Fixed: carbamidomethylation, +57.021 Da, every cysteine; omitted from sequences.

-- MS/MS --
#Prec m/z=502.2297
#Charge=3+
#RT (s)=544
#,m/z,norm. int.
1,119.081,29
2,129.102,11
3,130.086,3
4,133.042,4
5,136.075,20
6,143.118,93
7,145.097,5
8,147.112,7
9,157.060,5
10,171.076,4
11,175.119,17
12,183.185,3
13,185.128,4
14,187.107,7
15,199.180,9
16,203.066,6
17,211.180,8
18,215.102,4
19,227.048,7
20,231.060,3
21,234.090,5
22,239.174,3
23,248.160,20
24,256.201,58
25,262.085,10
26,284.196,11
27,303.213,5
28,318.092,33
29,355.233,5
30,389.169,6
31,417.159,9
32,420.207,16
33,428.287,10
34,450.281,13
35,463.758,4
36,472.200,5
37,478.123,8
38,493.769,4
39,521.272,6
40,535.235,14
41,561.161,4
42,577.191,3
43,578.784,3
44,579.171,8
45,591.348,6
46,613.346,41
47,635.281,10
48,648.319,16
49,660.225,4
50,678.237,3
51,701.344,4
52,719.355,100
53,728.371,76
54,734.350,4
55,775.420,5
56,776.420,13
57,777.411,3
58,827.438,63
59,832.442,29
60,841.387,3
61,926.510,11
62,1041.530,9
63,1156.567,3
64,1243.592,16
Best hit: TCSDDVVDYFKR
Probability: 99%
Chemical formula: C64H97N17O23S; Theoretical neutral mass: 1503.6664 Da; Residues the ladder does not order: T1-C2
Annotated peaks: 175.119 is y1 | 303.213 is y2 | 450.281 is y3 | 613.346 is y4 | 728.371 is y5 | 827.438 is y6 | 926.510 is y7 | 463.758 is y7^2 | 1041.530 is y8 | 521.272 is y8^2 | 1156.567 is y9 | 578.784 is y9^2 | 1243.592 is y10 | 262.085 is b2 | 579.171 is b5 | 678.237 is b6 | 561.161 is b5-18 | 660.225 is b6-18 | 234.090 is a2 | 318.092 is internal-SDD | 417.159 is internal-SDDV | 478.123 is internal-CSDD | 133.042 is imm(C(cam)) | 136.075 is imm(Y)

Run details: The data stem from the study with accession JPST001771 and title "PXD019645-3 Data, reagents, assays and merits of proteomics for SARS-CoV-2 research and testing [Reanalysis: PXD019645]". Sample details: material: cells. Protease: trypsin. The spectra were recorded on Orbitrap Fusion Lumos.